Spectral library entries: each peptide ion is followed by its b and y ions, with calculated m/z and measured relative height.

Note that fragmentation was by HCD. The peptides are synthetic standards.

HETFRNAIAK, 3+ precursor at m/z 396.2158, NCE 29
147.113|29.9 y1+
218.150|16.3 y2+
267.109|20.8 b2+
331.234|1.5 y3+
336.167|4.2 b5++
368.156|3.1 b3+
393.188|20.1 b6++
402.271|1.5 y4+
428.707|100.0 b7++
460.769|9.5 y8++
485.249|33.0 b8++
515.225|0.6 b4+
520.767|19.2 b9++
525.291|16.7 y9++
785.369|2.3 b6+
819.484|0.8 y7+
856.406|16.4 b7+
969.490|3.9 b8+

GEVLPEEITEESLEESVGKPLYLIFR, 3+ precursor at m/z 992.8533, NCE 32
175.119|7.6 y1+
187.071|65.2 b2+
286.140|100.0 b3+
322.187|6.8 y2+
399.224|5.9 b4+
435.271|6.5 y3+
461.281|1.7 y7++
548.355|7.3 y4+
553.840|1.4 y9++
603.374|1.2 y10++
646.890|2.7 y11++
711.411|7.4 y12++
711.419|7.4 y5+
754.362|1.2 b7+
775.932|2.1 y13++
824.503|1.8 y6+
832.475|2.7 y14++
875.991|7.9 y15++
921.556|68.7 y7+
940.512|7.8 y16++
1005.033|7.7 y17++
1028.502|2.8 b19++
1049.651|8.4 y8+
1055.557|18.2 y18++
1106.672|39.3 y9+
1112.099|9.8 y19++
1176.620|10.0 y20++
1205.740|11.3 y10+
1241.142|6.0 y21++
1271.644|1.6 b23++
1289.668|41.6 y22++
1292.772|19.1 y11+
1346.210|2.7 y23++
1421.815|14.8 y12+
1550.858|12.9 y13+
1663.942|6.0 y14+
1750.974|8.8 y15+
1880.016|5.1 y16+

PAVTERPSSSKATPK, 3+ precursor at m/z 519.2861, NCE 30
147.113|12.9 y1+
169.097|43.0 b2+
244.166|26.4 y2+
268.166|8.7 b3+
327.682|4.7 b6++
345.213|3.9 y3+
594.323|14.2 y11++
606.323|5.9 b12++
644.846|48.5 y12++
656.846|10.4 b13++
694.381|100.0 y13++
705.373|6.2 b14++
729.899|84.8 y14++

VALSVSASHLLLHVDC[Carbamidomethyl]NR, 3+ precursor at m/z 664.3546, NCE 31
171.113|54.2 b2+
175.119|12.8 y1+
284.197|11.7 b3+
371.229|8.8 b4+
400.677|8.5 y6++
449.193|20.0 y3+
513.761|2.7 y8++
564.219|18.1 y4+
570.303|19.5 y9++
638.833|14.1 y10++
663.288|22.8 y5+
682.349|33.8 y11++
717.867|24.7 y12++
761.383|100.0 y13++
800.347|42.9 y6+
810.917|40.1 y14++
854.433|83.9 y15++
910.975|53.2 y16++
913.431|33.1 y7+
946.494|17.3 y17++
1026.515|30.2 y8+
1139.599|16.0 y9+
1276.658|7.4 y10+
1363.690|4.1 y11+

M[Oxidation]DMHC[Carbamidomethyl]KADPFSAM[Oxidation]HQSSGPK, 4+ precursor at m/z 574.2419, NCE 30
147.113|9.3 y1+
244.166|3.5 y2+
263.070|6.1 b2+
370.688|6.0 y7++
388.219|4.9 y4+
394.110|3.4 b3+
410.151|5.8 b6++
430.536|20.5 y12+++
445.669|5.6 b7++
446.175|3.7 b11+++
475.251|11.9 y5+
479.724|3.8 y9++
503.183|74.6 b8++
523.240|15.3 y10++
531.169|4.4 b4+
564.553|4.4 b14+++
588.599|5.0 y16+++
596.774|13.8 y11++
603.310|12.0 y6+
607.239|5.7 b15+++
634.286|15.5 y17+++
645.301|100.0 y12++
677.966|13.2 y18+++
684.267|4.6 b18+++
702.814|7.2 y13++
704.278|3.6 b12++
738.333|7.1 y14++
740.369|14.6 y7+
887.404|6.2 y8+
1005.359|5.0 b8+
1045.473|5.0 y10+